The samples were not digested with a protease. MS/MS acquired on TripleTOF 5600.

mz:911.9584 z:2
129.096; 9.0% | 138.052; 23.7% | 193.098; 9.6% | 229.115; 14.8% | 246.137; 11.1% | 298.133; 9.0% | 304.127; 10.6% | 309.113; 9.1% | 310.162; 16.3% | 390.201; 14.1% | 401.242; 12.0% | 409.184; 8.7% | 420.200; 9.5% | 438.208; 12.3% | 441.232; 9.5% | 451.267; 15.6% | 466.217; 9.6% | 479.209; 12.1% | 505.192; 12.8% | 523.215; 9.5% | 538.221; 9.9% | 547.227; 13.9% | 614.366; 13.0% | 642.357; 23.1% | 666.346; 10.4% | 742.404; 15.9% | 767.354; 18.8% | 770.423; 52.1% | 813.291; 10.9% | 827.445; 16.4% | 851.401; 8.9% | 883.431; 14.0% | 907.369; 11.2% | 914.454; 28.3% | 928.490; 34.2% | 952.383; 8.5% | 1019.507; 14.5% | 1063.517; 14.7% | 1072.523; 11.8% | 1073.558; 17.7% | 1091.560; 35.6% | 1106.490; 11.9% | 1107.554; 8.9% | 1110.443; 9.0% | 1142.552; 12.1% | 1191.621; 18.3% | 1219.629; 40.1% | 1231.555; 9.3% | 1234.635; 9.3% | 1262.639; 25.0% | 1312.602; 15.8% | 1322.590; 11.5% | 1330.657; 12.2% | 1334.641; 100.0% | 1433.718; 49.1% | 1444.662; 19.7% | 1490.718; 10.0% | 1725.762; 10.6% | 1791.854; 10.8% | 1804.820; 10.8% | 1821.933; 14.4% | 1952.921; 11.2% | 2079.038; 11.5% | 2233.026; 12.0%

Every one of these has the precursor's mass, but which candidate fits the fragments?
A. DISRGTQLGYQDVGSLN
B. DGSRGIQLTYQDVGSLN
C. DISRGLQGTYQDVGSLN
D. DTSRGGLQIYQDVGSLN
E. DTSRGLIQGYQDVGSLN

The answer is C.

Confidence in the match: confident, 99%
Annotation:
229.115 → b2
298.133 → b3-H2O
390.201 → y4
614.366 → a6
642.357 → b6
770.423 → b7
827.445 → b8
928.490 → b9
1073.558 → b10-H2O
1091.560 → b10
1191.621 → a11
1219.629 → b11
1334.641 → b12
1433.718 → b13
1490.718 → b14